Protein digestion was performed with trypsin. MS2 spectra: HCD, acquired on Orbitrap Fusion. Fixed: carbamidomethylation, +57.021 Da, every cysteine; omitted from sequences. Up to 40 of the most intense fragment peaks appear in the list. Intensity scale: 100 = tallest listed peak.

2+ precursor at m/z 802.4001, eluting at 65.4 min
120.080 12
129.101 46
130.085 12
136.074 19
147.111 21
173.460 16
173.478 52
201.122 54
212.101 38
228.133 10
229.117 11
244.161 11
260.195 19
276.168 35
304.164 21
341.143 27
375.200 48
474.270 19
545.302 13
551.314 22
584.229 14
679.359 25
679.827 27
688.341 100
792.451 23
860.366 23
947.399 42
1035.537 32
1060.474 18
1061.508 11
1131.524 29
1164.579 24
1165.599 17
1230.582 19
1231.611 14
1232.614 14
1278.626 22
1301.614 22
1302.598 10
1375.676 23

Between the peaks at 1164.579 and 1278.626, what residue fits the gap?
Difference 114.047, in line with asparagine (N) (residue mass 114.043).

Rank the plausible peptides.
DIPNENELQYQIK, almost certain, 99%

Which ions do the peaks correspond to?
{"129.101": "y(1)-18", "130.085": "y(1)-17", "136.074": "immonium Y", "147.111": "y(1)", "201.122": "a(2)", "212.101": "PN internal", "229.117": "b(2)", "260.195": "y(2)", "341.143": "PNE internal", "551.314": "y(4)", "584.229": "PNENE internal", "679.827": "y(11)-17^2", "688.341": "y(11)^2", "792.451": "y(6)", "1035.537": "y(8)", "1164.579": "y(9)", "1278.626": "y(10)", "1375.676": "y(11)"}

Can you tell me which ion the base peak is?
m/z 688.341, ion y(11)^2, the last 11 residues (PNENELQYQIK), charge 2+.

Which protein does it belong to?
AP complex subunit beta (ROHU_023303, A0A498MT56), residues 803 to 815 (not unique: other genes encoding it, 1).